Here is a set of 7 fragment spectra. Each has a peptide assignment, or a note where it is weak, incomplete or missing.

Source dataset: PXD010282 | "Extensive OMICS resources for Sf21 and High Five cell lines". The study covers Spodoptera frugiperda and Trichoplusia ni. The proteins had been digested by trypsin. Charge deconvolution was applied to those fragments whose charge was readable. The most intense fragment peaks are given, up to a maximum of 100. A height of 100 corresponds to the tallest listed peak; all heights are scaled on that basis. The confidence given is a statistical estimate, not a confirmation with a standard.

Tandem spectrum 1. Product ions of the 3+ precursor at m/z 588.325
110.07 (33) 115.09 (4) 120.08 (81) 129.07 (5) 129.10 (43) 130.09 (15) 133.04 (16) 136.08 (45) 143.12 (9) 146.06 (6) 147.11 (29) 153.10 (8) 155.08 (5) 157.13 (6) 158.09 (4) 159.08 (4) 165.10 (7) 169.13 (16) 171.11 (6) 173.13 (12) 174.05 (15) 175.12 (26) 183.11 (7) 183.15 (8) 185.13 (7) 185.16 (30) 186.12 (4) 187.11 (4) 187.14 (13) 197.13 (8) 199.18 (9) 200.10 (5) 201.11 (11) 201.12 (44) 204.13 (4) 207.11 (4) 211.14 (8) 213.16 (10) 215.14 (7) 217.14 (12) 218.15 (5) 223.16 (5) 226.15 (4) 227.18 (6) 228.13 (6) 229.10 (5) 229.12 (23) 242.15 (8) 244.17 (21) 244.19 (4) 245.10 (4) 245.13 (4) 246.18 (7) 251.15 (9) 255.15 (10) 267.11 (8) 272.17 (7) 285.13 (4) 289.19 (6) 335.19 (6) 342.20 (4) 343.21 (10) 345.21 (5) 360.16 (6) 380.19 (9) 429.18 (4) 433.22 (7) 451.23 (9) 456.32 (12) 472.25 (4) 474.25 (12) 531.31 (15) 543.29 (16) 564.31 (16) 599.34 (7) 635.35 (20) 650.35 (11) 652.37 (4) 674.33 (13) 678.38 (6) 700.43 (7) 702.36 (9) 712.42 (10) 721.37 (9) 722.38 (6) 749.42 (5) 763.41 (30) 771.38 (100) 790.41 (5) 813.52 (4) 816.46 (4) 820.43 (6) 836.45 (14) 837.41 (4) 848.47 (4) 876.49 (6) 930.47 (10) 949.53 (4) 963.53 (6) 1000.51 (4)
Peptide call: EHLALAQLIPMAEAPR at M+3
Confidence in the match: 99%
Mods: none | Backbone bonds with an ion: 14 of 15
Fragment ions:
- immonium H, 110.07
- y1-NH3, 158.09
- y1, 175.12
- y2-NH3, 255.15
- b2, 267.11
- y2, 272.17
- y3, 343.21
- b3, 380.19
- int. PMAE, 429.18
- b4-H2O, 433.22
- b4, 451.23
- y4, 472.25
- y5, 543.29
- b5, 564.31
- b6, 635.35
- y6, 674.33
- b7, 763.41
- y7, 771.38
- b8, 876.49

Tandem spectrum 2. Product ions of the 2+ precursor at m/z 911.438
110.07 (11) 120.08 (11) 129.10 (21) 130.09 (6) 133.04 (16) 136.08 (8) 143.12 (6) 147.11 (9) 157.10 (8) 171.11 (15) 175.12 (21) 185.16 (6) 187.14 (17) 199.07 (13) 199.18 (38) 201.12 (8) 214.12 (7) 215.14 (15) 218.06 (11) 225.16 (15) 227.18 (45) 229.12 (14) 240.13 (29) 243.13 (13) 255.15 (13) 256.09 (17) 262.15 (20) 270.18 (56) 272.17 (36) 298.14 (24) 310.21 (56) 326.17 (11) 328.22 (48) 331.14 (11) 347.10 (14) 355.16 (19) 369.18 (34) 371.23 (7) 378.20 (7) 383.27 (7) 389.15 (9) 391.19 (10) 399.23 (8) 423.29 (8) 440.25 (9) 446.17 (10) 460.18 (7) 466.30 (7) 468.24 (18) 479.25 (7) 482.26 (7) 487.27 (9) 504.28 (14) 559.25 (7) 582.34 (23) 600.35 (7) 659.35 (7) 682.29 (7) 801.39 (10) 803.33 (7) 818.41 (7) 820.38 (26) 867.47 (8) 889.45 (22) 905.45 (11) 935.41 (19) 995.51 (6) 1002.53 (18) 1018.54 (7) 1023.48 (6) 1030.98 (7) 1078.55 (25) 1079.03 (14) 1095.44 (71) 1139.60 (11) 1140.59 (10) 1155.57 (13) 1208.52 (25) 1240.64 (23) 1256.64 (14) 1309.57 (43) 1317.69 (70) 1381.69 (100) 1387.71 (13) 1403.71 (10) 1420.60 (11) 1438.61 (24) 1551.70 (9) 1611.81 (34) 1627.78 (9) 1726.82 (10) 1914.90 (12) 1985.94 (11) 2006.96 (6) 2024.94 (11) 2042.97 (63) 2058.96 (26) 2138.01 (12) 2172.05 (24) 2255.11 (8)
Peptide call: GVILETIC(+57.02)DSNDIESR at M+1
Confidence in the match: 99%
Mods: carbamidomethylation on C8 | Backbone bonds with an ion: 12 of 15
Fragment ions:
- a2, 129.10
- immonium C(cam), 133.04
- b2, 157.10
- y1, 175.12
- y2, 262.15
- b3, 270.18
- b4, 383.27
- int. IC(+57.02)D, 389.15
- y3, 391.19
- y4, 504.28
- y7, 820.38
- y8, 935.41
- y9, 1095.44
- y10, 1208.52
- y11, 1309.57
- y12-H2O, 1420.60
- y12, 1438.61
- y13, 1551.70

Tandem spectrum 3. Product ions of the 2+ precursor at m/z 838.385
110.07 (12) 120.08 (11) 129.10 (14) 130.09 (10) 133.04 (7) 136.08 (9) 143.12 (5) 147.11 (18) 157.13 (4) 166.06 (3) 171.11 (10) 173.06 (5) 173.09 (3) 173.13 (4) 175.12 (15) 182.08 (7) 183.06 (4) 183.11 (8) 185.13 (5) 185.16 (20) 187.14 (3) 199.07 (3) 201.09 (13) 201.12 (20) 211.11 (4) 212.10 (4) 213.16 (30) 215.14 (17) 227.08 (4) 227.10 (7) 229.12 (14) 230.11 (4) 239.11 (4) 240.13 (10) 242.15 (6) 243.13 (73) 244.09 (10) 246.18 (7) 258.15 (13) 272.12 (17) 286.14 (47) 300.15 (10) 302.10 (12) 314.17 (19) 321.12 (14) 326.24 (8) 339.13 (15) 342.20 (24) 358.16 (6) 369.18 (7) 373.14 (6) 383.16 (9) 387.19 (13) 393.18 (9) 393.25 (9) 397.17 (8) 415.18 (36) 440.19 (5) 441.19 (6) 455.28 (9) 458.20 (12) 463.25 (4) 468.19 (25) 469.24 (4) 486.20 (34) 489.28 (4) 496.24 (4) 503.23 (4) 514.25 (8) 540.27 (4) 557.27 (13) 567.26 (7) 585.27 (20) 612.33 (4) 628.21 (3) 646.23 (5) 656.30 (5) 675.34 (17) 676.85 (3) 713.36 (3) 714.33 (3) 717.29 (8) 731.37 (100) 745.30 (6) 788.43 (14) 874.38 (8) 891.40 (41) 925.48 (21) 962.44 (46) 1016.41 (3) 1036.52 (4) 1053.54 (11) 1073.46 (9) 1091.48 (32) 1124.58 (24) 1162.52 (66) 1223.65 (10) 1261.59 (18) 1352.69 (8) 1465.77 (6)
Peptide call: GDLEVAEAC(+57.02)PD(-18.01)GSFVK
Confidence in the match: 80%
Other contenders: GDLEVAEAC(+57.02)PDGS(-18.01)FVK, 5%
Fragment ions, assuming the first:
- immonium F, 120.08
- y1-H2O, 129.10
- y1-NH3, 130.09
- immonium C(cam), 133.04
- y1, 147.11
- b2, 173.06
- y2, 246.18
- a3, 258.15
- int. AEA, 272.12
- b3, 286.14
- int. EVA, 300.15
- int. PD(-18.01)GS, 339.13
- int. LEV, 342.20
- int. DLE, 358.16
- a4, 387.19
- y3, 393.25
- b4-H2O, 397.17
- b4, 415.18
- int. PD(-18.01)GSF, 486.20
- b5-H2O, 496.24
- b5, 514.25
- int. PD(-18.01)GSFV, 585.27
- y7-H2O, 713.36
- b7, 714.33
- y7, 731.37
- y8-NH3, 874.38
- y8, 891.40
- y9, 962.44
- y10-H2O, 1073.46
- y10, 1091.48
- y11, 1162.52
- y12, 1261.59

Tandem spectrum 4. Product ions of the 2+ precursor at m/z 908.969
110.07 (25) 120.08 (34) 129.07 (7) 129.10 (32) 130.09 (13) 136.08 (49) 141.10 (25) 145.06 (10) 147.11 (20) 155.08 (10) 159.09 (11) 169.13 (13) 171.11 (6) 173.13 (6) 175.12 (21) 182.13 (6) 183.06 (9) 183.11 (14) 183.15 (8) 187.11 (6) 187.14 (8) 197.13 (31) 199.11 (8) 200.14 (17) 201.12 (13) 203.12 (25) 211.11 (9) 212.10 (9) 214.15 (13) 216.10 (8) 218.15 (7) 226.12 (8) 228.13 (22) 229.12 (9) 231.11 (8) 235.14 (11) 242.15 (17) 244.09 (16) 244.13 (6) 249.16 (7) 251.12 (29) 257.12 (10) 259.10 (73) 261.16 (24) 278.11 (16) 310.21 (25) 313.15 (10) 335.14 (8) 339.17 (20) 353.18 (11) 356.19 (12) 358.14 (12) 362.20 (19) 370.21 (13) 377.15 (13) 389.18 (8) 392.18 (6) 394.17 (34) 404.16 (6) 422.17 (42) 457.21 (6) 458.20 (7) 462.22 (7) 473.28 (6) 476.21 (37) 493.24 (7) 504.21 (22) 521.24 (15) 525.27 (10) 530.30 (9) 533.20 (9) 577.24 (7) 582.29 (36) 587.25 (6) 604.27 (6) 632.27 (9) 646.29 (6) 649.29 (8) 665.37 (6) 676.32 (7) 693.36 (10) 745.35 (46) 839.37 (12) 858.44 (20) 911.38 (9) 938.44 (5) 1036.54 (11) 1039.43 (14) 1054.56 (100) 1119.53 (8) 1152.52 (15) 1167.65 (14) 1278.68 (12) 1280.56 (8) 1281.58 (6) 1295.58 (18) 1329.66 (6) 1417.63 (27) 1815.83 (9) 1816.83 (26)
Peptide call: SGNYVQIPVIYGYTNK at M+1
Confidence in the match: 99%
Mods: none | Backbone bonds with an ion: 13 of 15
Fragment ions:
- y1-H2O, 129.10
- y1-NH3, 130.09
- immonium Y, 136.08
- b2, 145.06
- y1, 147.11
- a3, 231.11
- y2-NH3, 244.13
- b3, 259.10
- y2, 261.16
- int. IPV, 310.21
- y3, 362.20
- a4, 394.17
- b4-H2O, 404.16
- b4, 422.17
- int. PVIY, 473.28
- a5, 493.24
- b5-NH3, 504.21
- b5, 521.24
- y4, 525.27
- int. PVIYG, 530.30
- y5, 582.29
- b6-NH3, 632.27
- b6, 649.29
- int. PVIYGY, 693.36
- y6, 745.35
- y7, 858.44
- y9-H2O, 1036.54
- y9, 1054.56
- y10, 1167.65
- y11-NH3, 1278.68

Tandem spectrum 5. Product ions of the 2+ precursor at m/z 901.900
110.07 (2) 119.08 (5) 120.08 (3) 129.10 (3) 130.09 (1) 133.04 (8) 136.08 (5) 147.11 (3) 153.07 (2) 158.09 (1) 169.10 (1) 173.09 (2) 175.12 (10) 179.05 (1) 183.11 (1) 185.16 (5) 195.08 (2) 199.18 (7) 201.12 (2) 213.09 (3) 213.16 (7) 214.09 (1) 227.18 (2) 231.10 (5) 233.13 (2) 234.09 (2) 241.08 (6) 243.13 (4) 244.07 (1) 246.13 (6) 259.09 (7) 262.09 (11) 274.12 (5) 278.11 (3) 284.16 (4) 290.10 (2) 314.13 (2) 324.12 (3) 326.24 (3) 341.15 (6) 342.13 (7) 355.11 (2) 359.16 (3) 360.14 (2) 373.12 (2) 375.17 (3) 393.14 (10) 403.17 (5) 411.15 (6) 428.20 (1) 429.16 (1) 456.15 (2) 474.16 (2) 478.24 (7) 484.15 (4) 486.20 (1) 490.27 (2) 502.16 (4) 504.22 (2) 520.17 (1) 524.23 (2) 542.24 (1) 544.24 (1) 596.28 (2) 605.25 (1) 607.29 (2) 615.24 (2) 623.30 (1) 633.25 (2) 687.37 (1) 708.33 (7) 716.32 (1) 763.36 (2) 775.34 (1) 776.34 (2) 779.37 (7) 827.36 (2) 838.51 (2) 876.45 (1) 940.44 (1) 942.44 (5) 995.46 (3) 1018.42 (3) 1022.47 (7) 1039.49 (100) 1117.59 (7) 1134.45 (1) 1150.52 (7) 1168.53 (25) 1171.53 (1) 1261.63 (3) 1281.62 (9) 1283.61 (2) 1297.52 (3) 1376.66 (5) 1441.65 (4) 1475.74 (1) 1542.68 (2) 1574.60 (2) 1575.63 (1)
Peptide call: EETC(+57.02)LEPYATETAMR at M+2
Confidence in the match: 99%
Mods: carbamidomethylation on C4 | Backbone bonds with an ion: 11 of 14
Fragment ions:
- immonium C(cam), 133.04
- immonium Y, 136.08
- y1-NH3, 158.09
- int. AT, 173.09
- y1, 175.12
- a2, 231.10
- int. TC(+57.02)-CO, 234.09
- b2-H2O, 241.08
- int. LE, 243.13
- int. TC(+57.02)-H2O, 244.07
- int. C(+57.02)L-CO, 246.13
- b2, 259.09
- int. TC(+57.02), 262.09
- int. C(+57.02)L, 274.12
- b3-H2O, 342.13
- b3, 360.14
- int. TC(+57.02)L, 375.17
- int. C(+57.02)LE, 403.17
- y4, 478.24
- b4-H2O, 502.16
- int. ETC(+57.02)L, 504.22
- b4, 520.17
- y5, 607.29
- b5-H2O, 615.24
- b5, 633.25
- y6, 708.33
- y7, 779.37
- y14-H2O++, 827.36
- y8, 942.44
- y9-NH3, 1022.47
- y9, 1039.49
- y10-H2O, 1150.52
- y10, 1168.53
- y11, 1281.62
- y12, 1441.65
- y13, 1542.68

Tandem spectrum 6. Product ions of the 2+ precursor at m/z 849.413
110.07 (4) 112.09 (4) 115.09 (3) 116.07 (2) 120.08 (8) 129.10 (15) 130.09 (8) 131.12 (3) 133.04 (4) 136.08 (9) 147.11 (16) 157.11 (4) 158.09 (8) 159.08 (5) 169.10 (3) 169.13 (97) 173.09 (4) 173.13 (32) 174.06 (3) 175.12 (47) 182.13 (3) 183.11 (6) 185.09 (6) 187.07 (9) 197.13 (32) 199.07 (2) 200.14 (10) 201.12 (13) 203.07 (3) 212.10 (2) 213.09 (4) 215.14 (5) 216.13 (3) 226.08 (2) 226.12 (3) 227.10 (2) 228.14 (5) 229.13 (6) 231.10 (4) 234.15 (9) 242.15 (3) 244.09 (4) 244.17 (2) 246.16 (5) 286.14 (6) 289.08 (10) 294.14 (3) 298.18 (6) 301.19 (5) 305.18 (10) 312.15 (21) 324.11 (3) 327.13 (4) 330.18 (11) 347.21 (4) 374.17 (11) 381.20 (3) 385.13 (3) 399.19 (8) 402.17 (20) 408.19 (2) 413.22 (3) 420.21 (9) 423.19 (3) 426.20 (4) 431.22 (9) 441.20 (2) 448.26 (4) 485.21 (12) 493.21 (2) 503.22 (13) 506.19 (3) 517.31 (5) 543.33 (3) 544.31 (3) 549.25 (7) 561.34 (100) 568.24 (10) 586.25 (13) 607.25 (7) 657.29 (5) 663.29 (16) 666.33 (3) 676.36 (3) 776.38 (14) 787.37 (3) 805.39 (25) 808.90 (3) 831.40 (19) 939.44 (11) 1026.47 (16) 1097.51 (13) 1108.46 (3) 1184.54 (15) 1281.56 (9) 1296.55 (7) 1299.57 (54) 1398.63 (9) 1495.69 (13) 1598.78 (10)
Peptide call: SIPVN(+0.98)SASYLNEDASK at M+2
Confidence in the match: 90%
Mods: deamidation on N5 | Backbone bonds with an ion: 14 of 15
Fragment ions:
- y1-H2O, 129.10
- y1-NH3, 130.09
- immonium Y, 136.08
- y1, 147.11
- a2, 173.13
- b2-H2O, 183.11
- b2, 201.12
- y2-H2O, 216.13
- y2, 234.15
- b3, 298.18
- y3, 305.18
- int. PVN(+0.98), 312.15
- int. PVN(+0.98)S, 399.19
- y4, 420.21
- y5, 549.25
- y6, 663.29
- y7, 776.38
- y8, 939.44
- y9, 1026.47
- y10, 1097.51
- y11, 1184.54
- y12-H2O, 1281.56
- y12, 1299.57
- y13, 1398.63
- y14, 1495.69

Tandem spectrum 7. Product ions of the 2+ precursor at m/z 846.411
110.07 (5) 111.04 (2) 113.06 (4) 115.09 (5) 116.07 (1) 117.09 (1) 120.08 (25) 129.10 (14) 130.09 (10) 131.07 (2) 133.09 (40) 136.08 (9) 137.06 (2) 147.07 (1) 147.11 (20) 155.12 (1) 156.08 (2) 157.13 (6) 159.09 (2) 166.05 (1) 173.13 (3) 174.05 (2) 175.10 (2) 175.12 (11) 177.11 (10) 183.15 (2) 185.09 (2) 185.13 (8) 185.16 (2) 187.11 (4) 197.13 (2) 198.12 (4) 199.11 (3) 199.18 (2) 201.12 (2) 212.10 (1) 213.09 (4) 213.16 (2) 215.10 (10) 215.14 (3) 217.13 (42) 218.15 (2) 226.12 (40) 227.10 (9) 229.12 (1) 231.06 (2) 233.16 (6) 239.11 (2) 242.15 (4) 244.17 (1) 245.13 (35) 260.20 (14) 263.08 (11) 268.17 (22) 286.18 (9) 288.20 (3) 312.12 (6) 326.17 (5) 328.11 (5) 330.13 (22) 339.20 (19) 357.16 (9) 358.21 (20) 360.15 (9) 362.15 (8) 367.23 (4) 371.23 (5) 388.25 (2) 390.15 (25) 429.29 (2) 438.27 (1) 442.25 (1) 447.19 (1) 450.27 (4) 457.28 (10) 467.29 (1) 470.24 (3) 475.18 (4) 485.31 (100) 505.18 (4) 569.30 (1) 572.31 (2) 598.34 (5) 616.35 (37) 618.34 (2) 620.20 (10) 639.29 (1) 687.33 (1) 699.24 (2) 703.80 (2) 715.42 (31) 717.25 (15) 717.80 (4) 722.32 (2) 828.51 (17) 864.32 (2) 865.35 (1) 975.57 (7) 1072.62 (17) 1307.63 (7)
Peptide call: C(+39.99)FVDDPFIVMPQIK
Confidence in the match: 70%
Fragment ions:
- immonium F, 120.08
- y1-H2O, 129.10
- y1-NH3, 130.09
- y1, 147.11
- int. DP-CO, 185.09
- int. IV-CO, 185.16
- int. VD-CO, 187.11
- int. PQ-CO, 198.12
- int. DP, 213.09
- int. IV, 213.16
- int. VD, 215.10
- int. PF-CO, 217.13
- int. PQ, 226.12
- int. DD, 231.06
- int. QI, 242.15
- int. PF, 245.13
- y2, 260.20
- a2, 263.08
- int. DDP, 328.11
- int. VDD, 330.13
- int. PQI, 339.20
- int. MPQ, 357.16
- int. PFI, 358.21
- int. DPF, 360.15
- a3, 362.15
- y3-NH3, 371.23
- y3, 388.25
- b3, 390.15
- int. PFIV, 457.28
- y4-H2O, 467.29
- int. MPQI, 470.24
- int. DDPF, 475.18
- y4, 485.31
- b4, 505.18
- y5, 616.35
- b5, 620.20
- b6-H2O, 699.24
- y6, 715.42
- b6, 717.25
- y7, 828.51
- b7, 864.32
- y8, 975.57
- y9, 1072.62